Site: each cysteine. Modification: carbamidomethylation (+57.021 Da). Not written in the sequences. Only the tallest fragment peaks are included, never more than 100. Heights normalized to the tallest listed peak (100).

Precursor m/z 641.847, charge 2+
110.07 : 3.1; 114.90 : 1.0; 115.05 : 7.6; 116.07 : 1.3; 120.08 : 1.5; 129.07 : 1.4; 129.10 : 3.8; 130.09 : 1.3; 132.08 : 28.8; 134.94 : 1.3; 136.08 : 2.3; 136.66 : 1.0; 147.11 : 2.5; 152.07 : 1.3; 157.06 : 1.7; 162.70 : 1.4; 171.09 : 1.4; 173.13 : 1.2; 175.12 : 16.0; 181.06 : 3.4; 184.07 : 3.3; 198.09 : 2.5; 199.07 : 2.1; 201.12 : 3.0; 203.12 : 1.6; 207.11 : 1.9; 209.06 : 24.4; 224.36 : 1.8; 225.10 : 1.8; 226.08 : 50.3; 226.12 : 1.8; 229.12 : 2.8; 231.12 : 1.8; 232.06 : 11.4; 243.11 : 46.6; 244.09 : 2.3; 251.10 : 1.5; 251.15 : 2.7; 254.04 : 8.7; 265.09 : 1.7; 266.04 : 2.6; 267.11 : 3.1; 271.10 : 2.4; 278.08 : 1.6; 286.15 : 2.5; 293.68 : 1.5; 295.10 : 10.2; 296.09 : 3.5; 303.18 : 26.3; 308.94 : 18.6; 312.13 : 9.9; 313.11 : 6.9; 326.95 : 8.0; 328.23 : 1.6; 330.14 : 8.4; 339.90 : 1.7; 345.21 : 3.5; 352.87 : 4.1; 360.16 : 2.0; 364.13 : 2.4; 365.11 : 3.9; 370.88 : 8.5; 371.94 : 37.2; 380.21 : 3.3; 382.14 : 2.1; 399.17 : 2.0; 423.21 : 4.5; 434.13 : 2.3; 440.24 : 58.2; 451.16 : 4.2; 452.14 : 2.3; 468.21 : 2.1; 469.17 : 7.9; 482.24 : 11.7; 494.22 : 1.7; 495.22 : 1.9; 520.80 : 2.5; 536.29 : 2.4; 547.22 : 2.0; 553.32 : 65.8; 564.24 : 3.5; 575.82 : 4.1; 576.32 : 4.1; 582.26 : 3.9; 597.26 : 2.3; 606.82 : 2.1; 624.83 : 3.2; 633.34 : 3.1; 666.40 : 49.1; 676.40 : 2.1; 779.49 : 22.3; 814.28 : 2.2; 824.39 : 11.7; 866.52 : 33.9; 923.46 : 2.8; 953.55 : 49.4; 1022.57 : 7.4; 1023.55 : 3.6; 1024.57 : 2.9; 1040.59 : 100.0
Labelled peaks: 175.12 y1, 303.18 y2, 440.24 y3, 553.32 y4, 666.40 y5, 779.49 y6, 866.52 y7, 953.55 y8, 1040.59 y9, 520.80 y9(2+), 243.11 b2, 330.14 b3, 286.15 y2-NH3, 423.21 y3-NH3, 536.29 y4-NH3, 1022.57 y9-H2O, 1023.55 y9-NH3, 575.82 y10-H2O(2+), 576.32 y10-NH3(2+), 225.10 b2-H2O, 226.08 b2-NH3, 312.13 b3-H2O, 313.11 b3-NH3, 399.17 b4-H2O, 633.34 p-NH3(2+), 173.13 internal SL-CO, 201.12 internal SL, 251.15 internal IH, 110.07 imm. H
Putative IDs:
1. NQSSSLIIHQR, high, 99%
Elemental formula: C53H91N19O18 | Theoretical neutral mass: 1281.6789 Da | Bonds covered: 9 of 10 | Neutral mass: 1281.679 Da | Residues the ladder does not order: N1-Q2

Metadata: Sample from Homo sapiens. Fragmentation technique: HCD.